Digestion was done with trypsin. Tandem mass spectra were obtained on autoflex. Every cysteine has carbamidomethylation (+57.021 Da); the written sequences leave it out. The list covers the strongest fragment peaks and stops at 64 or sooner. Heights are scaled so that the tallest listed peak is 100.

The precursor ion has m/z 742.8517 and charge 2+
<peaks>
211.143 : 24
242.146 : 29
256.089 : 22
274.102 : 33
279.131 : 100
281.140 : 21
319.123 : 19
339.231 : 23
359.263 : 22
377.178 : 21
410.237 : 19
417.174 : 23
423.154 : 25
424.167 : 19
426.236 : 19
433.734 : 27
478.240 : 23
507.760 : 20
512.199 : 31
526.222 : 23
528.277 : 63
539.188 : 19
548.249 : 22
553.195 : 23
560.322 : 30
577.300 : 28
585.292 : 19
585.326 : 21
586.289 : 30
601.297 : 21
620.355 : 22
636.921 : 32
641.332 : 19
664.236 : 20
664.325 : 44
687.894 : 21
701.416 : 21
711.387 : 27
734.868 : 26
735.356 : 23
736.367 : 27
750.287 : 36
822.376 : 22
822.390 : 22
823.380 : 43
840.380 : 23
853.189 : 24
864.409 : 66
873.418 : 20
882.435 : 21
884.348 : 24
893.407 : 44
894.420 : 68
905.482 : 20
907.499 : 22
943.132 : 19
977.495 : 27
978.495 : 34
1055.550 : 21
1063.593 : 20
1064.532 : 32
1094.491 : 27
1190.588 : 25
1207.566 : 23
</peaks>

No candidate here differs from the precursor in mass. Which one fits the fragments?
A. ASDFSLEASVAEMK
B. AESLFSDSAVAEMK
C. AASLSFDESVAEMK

Option A: ASDFSLEASVAEMK.

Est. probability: 99%
Ion assignments: b3-H2O+ = 256.089, b3+ = 274.102, y4+ = 478.240, y5+ = 577.300, y6+ = 664.325, y8+ = 864.409, y9+ = 977.495, y9+ isotope = 978.495, y10+ = 1064.532, b12+ = 1207.566